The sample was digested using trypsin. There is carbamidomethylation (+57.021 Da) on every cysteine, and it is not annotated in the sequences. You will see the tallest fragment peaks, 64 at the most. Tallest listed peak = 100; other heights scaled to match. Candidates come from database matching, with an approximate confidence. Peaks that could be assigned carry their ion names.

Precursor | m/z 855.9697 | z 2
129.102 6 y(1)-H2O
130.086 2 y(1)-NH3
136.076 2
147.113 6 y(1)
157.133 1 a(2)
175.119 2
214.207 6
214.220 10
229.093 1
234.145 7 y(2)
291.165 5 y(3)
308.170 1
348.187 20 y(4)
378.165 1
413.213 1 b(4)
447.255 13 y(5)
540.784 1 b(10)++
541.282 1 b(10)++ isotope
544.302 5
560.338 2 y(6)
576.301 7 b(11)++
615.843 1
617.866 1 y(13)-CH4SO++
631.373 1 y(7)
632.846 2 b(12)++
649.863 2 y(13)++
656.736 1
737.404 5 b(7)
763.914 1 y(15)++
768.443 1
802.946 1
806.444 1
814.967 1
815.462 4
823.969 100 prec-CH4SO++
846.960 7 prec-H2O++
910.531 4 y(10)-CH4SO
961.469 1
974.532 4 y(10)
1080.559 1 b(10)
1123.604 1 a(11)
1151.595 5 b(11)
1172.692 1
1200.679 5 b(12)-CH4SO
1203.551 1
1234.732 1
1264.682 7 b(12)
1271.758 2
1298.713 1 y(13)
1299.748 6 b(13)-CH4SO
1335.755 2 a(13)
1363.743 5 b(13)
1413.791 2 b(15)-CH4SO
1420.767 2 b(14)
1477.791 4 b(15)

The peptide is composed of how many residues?
Peptide length = 17 residues.

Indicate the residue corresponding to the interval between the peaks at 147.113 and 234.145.
The two peaks differ by 87.032; this matches serine (S), residue mass 87.032.

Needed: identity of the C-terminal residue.
K = lysine.

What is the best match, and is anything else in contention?
ALNNPARPM[Oxidation]VAIVGGSK
Match confidence: confident, 99%
Lower-ranked matches: none in contention